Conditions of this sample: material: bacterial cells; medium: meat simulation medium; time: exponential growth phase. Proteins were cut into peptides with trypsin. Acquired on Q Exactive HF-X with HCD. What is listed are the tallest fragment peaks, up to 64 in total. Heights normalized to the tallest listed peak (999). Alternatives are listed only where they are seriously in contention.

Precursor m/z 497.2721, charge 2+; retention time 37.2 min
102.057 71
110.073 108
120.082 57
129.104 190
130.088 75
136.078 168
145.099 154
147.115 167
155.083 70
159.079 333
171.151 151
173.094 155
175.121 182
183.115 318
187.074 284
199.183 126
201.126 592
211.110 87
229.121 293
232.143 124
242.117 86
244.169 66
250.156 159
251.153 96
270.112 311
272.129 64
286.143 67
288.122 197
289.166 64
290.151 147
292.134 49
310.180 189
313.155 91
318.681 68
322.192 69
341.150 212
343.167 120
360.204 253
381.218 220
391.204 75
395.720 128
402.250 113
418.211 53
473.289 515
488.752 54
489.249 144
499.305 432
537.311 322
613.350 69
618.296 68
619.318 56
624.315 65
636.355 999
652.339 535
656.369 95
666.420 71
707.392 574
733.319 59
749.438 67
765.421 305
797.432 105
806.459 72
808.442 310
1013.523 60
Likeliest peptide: EVIDGVAYK (99%)
Modified residues: none
Theoretical neutral mass: 992.5179 Da
Error: +11.9 ppm
Matched intensity: 31%
Bond coverage: 6 of 8
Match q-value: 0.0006
Residues the ladder does not order: E1-V2, G5-V6
Identified fragments: {"102.057": "a1", "129.104": "y1-H2O", "130.088": "y1-NH3", "136.078": "immonium Y", "147.115": "y1", "201.126": "a2", "211.110": "b2-H2O", "229.121": "b2", "272.129": "internal DGV", "286.143": "internal IDG", "310.180": "y2", "343.167": "internal DGVA", "381.218": "y3", "391.204": "internal GVAY", "537.311": "y5", "652.339": "y6", "765.421": "y7"}
Apparently also in the isolation window: DATAYLQGR (2+, m/z 497.76): y1 175.121, b2 187.074, y2 232.143, b3 288.122, y3 360.204, y4 473.289, y5 636.355, y6 707.392, y7 808.442